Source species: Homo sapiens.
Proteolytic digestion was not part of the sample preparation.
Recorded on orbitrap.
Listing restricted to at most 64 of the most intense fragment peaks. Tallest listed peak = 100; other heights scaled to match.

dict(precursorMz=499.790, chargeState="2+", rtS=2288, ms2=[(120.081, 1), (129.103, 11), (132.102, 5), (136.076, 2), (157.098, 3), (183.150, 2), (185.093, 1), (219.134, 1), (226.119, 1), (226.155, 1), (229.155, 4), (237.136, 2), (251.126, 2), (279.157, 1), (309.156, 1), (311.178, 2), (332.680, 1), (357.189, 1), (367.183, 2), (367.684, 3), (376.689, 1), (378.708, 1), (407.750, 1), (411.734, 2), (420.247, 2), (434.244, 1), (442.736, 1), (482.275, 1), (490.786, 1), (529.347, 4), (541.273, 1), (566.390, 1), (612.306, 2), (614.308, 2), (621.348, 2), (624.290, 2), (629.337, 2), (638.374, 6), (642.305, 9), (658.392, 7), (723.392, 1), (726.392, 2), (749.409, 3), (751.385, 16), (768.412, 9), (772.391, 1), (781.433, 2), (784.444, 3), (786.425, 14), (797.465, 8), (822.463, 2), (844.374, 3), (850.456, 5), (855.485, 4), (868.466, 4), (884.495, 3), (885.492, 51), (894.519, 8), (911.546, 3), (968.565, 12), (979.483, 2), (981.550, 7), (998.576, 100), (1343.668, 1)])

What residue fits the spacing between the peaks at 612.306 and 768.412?
gap=156.106; residue=arginine (R); residue mass=156.101

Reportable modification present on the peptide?
No reportable modification.

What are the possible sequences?
SPREAARVL (prob. 99%)

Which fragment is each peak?
- 132.102: y1
- 529.347: y5
- 658.392: y6
- 407.750: y7++
- 911.546: y8
- 185.093: b2
- 541.273: b5
- 612.306: b6
- 768.412: b7
- 434.244: b8++
- 797.465: y7-NH3
- 894.519: y8-NH3
- 751.385: b7-NH3
- 850.456: b8-NH3
- 157.098: a2
- 490.786: precursor-H2O++
- 998.576: precursor
- 357.189: int. REA

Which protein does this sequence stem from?
Peroxisomal leader peptide-processing protease (TYSND1, Q2T9J0), residues 374 to 382.

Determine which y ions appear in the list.
y1, y5, y6, y7 and y8.

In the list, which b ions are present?
b2, b5, b6, b7 and b8.